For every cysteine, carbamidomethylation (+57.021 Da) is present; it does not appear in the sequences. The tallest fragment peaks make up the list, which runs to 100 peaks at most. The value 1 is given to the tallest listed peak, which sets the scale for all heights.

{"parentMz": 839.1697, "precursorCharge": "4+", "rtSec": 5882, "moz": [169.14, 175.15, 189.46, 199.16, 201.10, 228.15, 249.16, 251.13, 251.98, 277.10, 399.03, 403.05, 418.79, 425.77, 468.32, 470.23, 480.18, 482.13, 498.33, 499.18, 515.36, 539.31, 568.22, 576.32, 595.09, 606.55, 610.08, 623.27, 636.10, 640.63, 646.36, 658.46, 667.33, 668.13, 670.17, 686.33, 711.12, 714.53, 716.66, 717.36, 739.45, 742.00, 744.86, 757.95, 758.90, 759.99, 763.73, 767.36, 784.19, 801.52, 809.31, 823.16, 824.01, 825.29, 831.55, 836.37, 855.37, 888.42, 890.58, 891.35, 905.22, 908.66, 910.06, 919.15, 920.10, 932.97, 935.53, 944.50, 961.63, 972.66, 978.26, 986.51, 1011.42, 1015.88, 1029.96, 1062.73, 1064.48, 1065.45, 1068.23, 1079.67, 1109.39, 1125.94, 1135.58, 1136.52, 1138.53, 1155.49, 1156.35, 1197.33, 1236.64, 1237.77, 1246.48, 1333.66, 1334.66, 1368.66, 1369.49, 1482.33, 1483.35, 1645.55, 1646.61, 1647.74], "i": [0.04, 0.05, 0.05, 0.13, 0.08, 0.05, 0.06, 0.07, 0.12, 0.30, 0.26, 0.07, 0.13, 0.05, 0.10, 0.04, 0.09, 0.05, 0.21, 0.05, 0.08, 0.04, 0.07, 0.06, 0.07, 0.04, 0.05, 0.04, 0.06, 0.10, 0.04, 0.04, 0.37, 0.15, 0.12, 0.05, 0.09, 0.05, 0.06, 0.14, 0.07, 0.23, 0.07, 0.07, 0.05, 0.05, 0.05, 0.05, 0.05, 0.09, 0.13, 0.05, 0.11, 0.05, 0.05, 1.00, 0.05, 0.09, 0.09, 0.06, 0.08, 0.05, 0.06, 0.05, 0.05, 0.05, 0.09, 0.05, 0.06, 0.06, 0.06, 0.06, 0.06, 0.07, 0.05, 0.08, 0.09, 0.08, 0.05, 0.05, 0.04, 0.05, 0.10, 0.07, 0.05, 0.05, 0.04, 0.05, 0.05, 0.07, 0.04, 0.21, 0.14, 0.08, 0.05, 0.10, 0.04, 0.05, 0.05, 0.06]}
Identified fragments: y1 at 175.15, y4 at 539.31, y6 at 739.45, y7 at 836.37, y7(2+) at 418.79, y8 at 935.53, y8(2+) at 468.32, y9 at 1064.48, y10 at 1135.58, y10(2+) at 568.22, y11 at 1236.64, y12 at 1333.66, y12(2+) at 667.33, y13(2+) at 717.36, b2 at 277.10, b12(2+) at 742.00, b14(2+) at 905.22, y5-NH3 at 623.27, a2 at 249.16, y12 iso1 at 1334.66
Likeliest peptide: FEEDMFRLEGLDYYLVPTAEVPVTNIHR
Confidence: 99%
PTMs: none
Chemical formula: C153H229N37O46S
Calculated mass: 3352.6438 Da
Organism: Filifactor alocis

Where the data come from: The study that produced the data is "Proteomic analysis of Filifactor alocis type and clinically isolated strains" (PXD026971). Taxon: Filifactor alocis. Sample details: material: cells; medium: fastidious anaerobe agar; time: 3 days; extract: tryptic digest (PreOmics iST). Proteins were cut into peptides with trypsin. The measurements used Orbitrap Fusion as the mass spectrometer and HCD for fragmentation. The fragment scans are low resolution (about ±0.5 m/z).